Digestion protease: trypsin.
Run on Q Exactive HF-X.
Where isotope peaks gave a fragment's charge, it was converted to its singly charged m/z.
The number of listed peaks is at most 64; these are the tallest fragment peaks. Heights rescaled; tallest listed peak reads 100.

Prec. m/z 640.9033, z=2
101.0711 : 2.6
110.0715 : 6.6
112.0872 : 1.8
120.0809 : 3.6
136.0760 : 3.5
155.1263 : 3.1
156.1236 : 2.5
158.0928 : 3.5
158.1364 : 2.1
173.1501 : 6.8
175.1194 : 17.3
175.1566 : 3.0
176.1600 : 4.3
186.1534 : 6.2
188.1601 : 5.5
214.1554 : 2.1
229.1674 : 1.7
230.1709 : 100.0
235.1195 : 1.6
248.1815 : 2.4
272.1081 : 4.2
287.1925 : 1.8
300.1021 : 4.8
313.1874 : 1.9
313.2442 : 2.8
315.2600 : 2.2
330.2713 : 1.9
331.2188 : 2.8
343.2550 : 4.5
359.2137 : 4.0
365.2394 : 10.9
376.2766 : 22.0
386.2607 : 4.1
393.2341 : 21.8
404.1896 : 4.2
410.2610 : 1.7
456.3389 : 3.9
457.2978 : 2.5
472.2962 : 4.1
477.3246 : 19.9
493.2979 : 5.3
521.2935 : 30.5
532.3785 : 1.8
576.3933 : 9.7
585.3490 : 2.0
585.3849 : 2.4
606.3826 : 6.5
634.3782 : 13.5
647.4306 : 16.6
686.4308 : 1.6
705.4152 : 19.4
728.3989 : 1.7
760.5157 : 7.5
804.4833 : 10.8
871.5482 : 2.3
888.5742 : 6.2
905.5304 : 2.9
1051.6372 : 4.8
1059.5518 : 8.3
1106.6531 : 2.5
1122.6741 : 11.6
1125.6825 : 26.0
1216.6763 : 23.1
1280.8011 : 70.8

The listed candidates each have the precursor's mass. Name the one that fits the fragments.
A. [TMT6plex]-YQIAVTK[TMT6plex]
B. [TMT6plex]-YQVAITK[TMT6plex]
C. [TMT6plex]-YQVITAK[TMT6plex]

Select A ([TMT6plex]-YQIAVTK[TMT6plex]). b and y ions matched to peaks: 12 for A, 8 for B and 6 for C.

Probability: 90%
Alternative assignments: [TMT6plex]-YQLAVTK[TMT6plex] (confidence 5%)
Ions assigned (best match): 101.0711 is immonium Q | 136.0760 is immonium Y | 230.1709 is tag ion | 313.1874 is int. QIA | 365.2394 is a1 | 376.2766 is y1 | 393.2341 is b1 | 477.3246 is y2 | 493.2979 is a2 | 521.2935 is b2 | 576.3933 is y3 | 606.3826 is a3 | 634.3782 is b3 | 647.4306 is y4 | 705.4152 is b4 | 760.5157 is y5 | 804.4833 is b5 | 871.5482 is y6-17 | 888.5742 is y6 | 905.5304 is b6 | 1280.8011 is parent